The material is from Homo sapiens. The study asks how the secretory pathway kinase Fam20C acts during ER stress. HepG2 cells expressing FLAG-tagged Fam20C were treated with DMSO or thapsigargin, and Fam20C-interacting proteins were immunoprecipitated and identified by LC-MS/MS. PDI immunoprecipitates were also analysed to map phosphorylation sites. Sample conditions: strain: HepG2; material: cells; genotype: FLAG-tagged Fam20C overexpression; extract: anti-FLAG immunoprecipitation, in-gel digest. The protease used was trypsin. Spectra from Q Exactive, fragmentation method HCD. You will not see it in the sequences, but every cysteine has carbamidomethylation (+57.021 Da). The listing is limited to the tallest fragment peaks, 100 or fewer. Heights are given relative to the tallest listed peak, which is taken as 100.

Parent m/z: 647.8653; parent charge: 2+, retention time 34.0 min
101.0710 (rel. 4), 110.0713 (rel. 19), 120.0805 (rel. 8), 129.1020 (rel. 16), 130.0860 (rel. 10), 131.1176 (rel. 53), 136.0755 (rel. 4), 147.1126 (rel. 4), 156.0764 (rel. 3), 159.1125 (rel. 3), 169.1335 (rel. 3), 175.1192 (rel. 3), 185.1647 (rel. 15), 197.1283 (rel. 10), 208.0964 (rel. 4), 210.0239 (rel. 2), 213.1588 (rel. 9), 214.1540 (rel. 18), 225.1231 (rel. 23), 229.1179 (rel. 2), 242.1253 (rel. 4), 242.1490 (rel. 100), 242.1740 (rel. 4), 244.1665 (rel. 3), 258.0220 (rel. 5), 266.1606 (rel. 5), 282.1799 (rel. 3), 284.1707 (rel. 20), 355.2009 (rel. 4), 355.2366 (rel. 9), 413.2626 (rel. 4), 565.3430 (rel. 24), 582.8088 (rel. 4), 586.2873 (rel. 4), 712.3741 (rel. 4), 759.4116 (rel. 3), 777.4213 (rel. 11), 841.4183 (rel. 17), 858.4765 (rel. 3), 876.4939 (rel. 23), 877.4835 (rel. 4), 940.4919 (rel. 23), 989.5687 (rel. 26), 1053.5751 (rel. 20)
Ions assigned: y1 = 147.1126, y2 = 284.1707, y5 = 565.3430, y6 = 712.3741, y7 = 841.4183, y8 = 940.4919, y9 = 1053.5751, b2 = 242.1490, b3 = 355.2366, y1-18 = 129.1020, y1-17 = 130.0860, y2-18 = 266.1606, y7-64 = 777.4213, y8-64 = 876.4939, y9-64 = 989.5687, y10-17^2+ = 582.8088, b2-17 = 225.1231, a2 = 214.1540, IV-28 internal = 185.1647, IV internal = 213.1588, VE internal = 229.1179, PLA internal = 282.1799, imm(Q) = 101.0710, imm(H) = 110.0713
Possible sequences:
  LQIVEM[Oxidation]PLAHK: 99%
Molecular formula: C58H99N15O16S
Calculated mass: 1293.7115 Da
Mass error: +3.5 ppm
Matched intensity: 76%
Cleavages seen: 7 of 10
Organism: Homo sapiens
Observed mass: 1293.716 Da